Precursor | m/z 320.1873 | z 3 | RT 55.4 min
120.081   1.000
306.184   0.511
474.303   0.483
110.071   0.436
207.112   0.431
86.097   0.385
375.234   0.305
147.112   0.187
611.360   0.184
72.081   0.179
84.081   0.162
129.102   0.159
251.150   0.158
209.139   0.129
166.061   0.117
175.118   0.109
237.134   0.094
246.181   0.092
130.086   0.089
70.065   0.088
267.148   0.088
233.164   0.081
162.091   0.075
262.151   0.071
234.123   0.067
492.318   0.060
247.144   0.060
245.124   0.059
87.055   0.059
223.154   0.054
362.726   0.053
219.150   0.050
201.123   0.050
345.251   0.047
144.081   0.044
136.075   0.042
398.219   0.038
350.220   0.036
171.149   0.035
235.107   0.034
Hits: {"SFIHVLSR": "confident, 99%"}
PTMs: none
Molecular formula: C44H71N13O11
Matched intensity: 76%
Bonds covered: 6 of 7
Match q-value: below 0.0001
Protein match: Uncharacterized protein (MEDL_43342, A0A8S3T9G0)
Residues: 35-42
Observed mass: 957.540 Da
Stretches of unproven order: S1-F2
Assigned peaks: 175.118 (y1); 262.151 (y2); 375.234 (y3); 474.303 (y4); 611.360 (y5); 306.184 (y5^2); 362.726 (y6^2); 235.107 (b2); 245.124 (y2-NH3); 234.123 (b4-H2O^2); 207.112 (a2); 201.123 (LS internal); 209.139 (HV-CO internal); 223.154 (IH-CO internal); 237.134 (HV internal); 251.150 (IH internal); 350.220 (IHV internal); 398.219 (FIH internal); 72.081 (immonium V); 86.097 (immonium L/I); 110.071 (immonium H); 120.081 (immonium F)

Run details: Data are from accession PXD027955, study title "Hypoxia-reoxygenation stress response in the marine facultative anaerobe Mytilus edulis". Sampled organism(s): Mytilus edulis. Digestion: trypsin. Mass spectrometer used: Q Exactive.